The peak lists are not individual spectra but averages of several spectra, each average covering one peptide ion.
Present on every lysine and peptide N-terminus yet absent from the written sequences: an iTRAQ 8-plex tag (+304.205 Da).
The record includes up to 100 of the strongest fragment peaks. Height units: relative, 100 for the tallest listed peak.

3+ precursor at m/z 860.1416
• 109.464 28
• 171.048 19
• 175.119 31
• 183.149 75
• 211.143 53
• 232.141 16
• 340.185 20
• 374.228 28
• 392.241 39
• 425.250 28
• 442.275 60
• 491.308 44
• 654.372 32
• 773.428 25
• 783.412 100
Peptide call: SVYEPLQ[Deamidated]TGLIAIDSMIPIGR - 90%
Formula: C109[13C]7H192N27[15N]O35S
Theoretical neutral mass: 2577.4031 Da
Explained intensity: 87%
Backbone bonds with an ion: 8 of 20
Protein: ATP synthase subunit alpha, chloroplastic (atpA, P56757)
Peak assignments: 175.119 y(1) | 183.149 internal PL-CO | 211.143 internal PL | 232.141 y(2) | 340.185 internal EPL | 392.241 b(1) | 425.250 y(4)-NH3 | 442.275 y(4) | 491.308 b(2) | 654.372 b(3) | 773.428 y(7) | 783.412 b(4)

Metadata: This one is from Arabidopsis thaliana. Fragmentation type: HCD.